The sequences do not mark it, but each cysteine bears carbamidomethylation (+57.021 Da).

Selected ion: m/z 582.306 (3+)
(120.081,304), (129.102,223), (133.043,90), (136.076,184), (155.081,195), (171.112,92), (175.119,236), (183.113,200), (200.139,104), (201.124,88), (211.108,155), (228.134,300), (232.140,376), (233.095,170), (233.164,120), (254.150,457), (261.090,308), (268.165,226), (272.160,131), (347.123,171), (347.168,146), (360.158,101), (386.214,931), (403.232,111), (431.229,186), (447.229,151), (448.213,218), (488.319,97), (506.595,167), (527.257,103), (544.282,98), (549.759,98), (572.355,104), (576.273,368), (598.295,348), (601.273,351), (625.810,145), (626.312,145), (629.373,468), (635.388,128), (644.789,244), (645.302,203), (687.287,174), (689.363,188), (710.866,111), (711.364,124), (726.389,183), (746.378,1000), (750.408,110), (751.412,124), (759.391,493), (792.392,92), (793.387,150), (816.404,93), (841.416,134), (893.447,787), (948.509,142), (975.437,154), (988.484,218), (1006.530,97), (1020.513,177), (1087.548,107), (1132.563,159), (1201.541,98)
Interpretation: INPGLYVFDKPDPNR
ID confidence: 99%
Formula: C80H121N21O23
Monoisotopic mass: 1743.8944 Da
Matched intensity: 36%
Bonds covered: 11 of 14
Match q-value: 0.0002
Observed mass: 1743.896 Da
Stretches of unproven order: G4-L5, P11-D12, P13-N14
Marked peaks: imm. F 120.081 | imm. Y 136.076 | y1 175.119 | a2 200.139 | b2-NH3 211.108 | b2 228.134 | PGL internal 268.165 | y3 386.214 | PGLY internal 431.229 | y13(3+) 506.595 | y9(2+) 544.282 | y5 598.295 | y10(2+) 625.810 | y10(2+) M+1 626.312 | y12(2+) 710.866 | y12(2+) M+1 711.364 | y6 726.389 | y13(2+) 759.391 | y14(2+) 816.404 | y7 841.416 | y8 988.484 | y9 1087.548

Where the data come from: The digest was prepared with trypsin. Spectra were recorded on Q Exactive using HCD fragmentation.